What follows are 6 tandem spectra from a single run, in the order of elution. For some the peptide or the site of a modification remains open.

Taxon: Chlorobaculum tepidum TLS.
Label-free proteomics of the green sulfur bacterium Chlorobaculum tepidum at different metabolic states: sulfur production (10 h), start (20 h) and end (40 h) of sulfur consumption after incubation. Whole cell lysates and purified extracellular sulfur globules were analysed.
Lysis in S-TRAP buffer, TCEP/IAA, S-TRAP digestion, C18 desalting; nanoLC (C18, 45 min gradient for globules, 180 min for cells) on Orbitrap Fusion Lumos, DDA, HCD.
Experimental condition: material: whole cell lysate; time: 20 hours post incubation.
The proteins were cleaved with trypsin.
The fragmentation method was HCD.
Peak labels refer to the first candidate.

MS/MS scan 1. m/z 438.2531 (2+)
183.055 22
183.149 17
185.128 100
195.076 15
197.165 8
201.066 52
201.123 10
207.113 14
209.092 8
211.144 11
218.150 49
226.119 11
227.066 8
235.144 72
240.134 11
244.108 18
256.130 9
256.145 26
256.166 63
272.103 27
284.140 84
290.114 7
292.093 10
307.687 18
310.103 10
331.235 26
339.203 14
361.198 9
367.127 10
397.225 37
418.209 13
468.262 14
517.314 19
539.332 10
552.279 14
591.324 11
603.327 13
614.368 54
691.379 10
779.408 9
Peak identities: no ion series assigned
Ranking: unknown
Measured neutral mass: 874.492 Da

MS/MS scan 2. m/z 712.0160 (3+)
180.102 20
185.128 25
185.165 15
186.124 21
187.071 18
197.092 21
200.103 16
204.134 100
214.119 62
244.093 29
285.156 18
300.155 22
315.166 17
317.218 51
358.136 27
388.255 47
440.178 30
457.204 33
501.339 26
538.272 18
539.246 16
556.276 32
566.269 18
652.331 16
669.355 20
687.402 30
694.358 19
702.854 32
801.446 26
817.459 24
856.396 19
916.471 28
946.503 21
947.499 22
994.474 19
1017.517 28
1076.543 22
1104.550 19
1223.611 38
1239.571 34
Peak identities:
- 204.134: y2 +GK
- 317.218: y3 +L
- 388.255: y4 +A
- 501.339: y5 +L
- 687.402: y7 +GE
- 801.446: y8 +N
- 916.471: y9 +D
- 1017.517: y10 +T
- 1104.550: y11 +S
- 214.119: b2 +VN
- 285.156: b3 +A
- 457.204: b5 +GD
- 556.276: b6 +V
- 669.355: b7 +L
- 197.092: b2-NH3
- 440.178: b5-NH3
- 539.246: b6-NH3
- 652.331: b7-NH3
- 186.124: a2
- 185.128: internal LA
- 187.071: internal AD
- 244.093: internal AGD
- 300.155: internal LAD
- 358.136: internal NAGD
Ranking:
- VNAGDVLADSSSTDNGELALGK via the M+1 peak | 0.99
Bonds covered: 14 of 21
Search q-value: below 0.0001
Source protein: DNA-directed RNA polymerase subunit beta (rpoB, Q8KG15)
Protein's organism: Chlorobaculum tepidum
Measured neutral mass: 2133.026 Da (M+1 peak)

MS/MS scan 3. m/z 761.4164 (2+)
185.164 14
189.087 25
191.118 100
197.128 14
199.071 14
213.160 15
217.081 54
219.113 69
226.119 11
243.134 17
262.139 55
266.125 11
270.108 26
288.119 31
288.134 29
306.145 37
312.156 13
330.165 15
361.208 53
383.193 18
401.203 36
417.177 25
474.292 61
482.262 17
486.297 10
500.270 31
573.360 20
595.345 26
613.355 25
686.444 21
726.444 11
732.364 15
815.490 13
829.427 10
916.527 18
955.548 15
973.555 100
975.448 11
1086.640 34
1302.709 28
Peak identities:
- 262.139: y2 +DK
- 361.208: y3 +V
- 474.292: y4 +I
- 573.360: y5 +V
- 686.444: y6 +L
- 815.490: y7 +E
- 916.527: y8 +T
- 973.555: y9 +G
- 1086.640: y10 +L
- 1302.709: y12 +SE
- 219.113: b2 +FA
- 306.145: b3 +S
- 955.548: y9-H2O
- 288.134: b3-H2O
- 417.177: b4-H2O
- 191.118: a2
- 185.164: internal LV-CO
- 189.087: internal SE-CO
- 199.071: internal SE-H2O
- 213.160: internal LV
- 217.081: internal SE
- 243.134: internal EL
- 270.108: internal ASE-H2O
- 288.119: internal ASE
- 312.156: internal SEL-H2O
- 330.165: internal SEL
- 401.203: internal ASEL
Ranking:
- FASELGTELVIVDK via the M+1 peak | 0.99
Bonds covered: 11 of 13
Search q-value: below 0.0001
Source protein: Ribose-phosphate pyrophosphokinase (prs, Q8KCQ2)
Protein's organism: Chlorobaculum tepidum
Measured neutral mass: 1520.818 Da (M+1 peak)

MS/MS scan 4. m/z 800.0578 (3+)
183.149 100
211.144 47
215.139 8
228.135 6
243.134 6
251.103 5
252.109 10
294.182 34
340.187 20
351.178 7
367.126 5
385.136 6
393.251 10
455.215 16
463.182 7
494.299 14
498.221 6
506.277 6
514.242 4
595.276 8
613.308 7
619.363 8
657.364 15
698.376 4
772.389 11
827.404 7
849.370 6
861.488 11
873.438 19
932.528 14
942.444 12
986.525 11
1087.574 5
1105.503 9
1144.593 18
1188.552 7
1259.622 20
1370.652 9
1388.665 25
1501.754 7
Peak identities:
- 506.277: y4
- 619.363: y5 +I
- 861.488: y7 +EI
- 932.528: y8 +A
- 252.109: b2 +NH
- 351.178: b3 +V
- 514.242: b4 +Y
- 613.308: b5 +V
- 827.404: b7 +VD
- 1105.503: b9 +YD
- 1144.593: y10-NH3
Ranking:
- NHVYVVDYDMTQAEIIMLSR via the M+1 peak | 0.99
Bonds covered: 10 of 19
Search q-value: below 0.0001
Source protein: Peptidase, M16 family (CT1548, Q8KC77)
Protein's organism: Chlorobaculum tepidum
Measured neutral mass: 2397.152 Da (M+1 peak)

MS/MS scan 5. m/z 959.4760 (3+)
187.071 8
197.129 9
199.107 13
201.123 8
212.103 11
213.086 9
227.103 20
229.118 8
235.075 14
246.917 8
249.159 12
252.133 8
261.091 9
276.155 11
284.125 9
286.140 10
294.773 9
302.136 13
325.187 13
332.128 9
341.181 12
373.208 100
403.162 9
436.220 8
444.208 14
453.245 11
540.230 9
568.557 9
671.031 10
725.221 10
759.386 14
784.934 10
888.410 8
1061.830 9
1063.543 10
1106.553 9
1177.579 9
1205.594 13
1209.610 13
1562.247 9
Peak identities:
- 276.155: y2 +EK
- 373.208: y3 +P
- 759.386: y7
- 1106.553: y10 +SM[+15.9949]I
- 1205.594: y11 +V
- 302.136: b3 +ATE
- 444.208: b5 +AA
- 888.410: b9
- 284.125: b3-H2O
- 286.140: internal EGV
- 325.187: internal PNI
- 332.128: internal AME
- 403.162: internal EAAM
- 453.245: internal PNIQ
Ranking:
- ATEAAMEALESPNIQLVSM[+15.9949]ITEGVPEK via the M+2 peak | 0.85
Bonds covered: 8 of 26
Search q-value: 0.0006
Source protein: Citrate lyase, subunit2 (CT1088, Q8KDG2)
Protein's organism: Chlorobaculum tepidum
Measured neutral mass: 2875.406 Da (M+2 peak)

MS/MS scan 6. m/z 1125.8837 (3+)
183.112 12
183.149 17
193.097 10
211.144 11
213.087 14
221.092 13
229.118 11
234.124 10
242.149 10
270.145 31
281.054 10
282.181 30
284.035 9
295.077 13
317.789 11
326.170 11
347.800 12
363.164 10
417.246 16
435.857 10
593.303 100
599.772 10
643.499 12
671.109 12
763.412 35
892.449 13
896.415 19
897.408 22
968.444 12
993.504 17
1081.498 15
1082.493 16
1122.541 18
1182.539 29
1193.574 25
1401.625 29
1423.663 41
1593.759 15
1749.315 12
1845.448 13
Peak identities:
- 593.303: y5
- 763.412: y7 +GL
- 892.449: y8 +E
- 993.504: y9 +T
- 1122.541: y10 +E
- 1193.574: y11 +A
- 1423.663: y13 +TE
- 1593.759: y15 +AV
- 1401.625: b14
- 242.149: internal AVA
- 282.181: internal PIA
Ranking:
- WSQGEAGATVLDGEPIAVAVTEAETEGLPSSFR via the M+1 peak | 0.90
Bonds covered: 9 of 32
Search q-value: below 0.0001
Source protein: DUF4391 domain-containing protein (CT0907, Q8KDY7)
Protein's organism: Chlorobaculum tepidum
Measured neutral mass: 3374.629 Da (M+1 peak)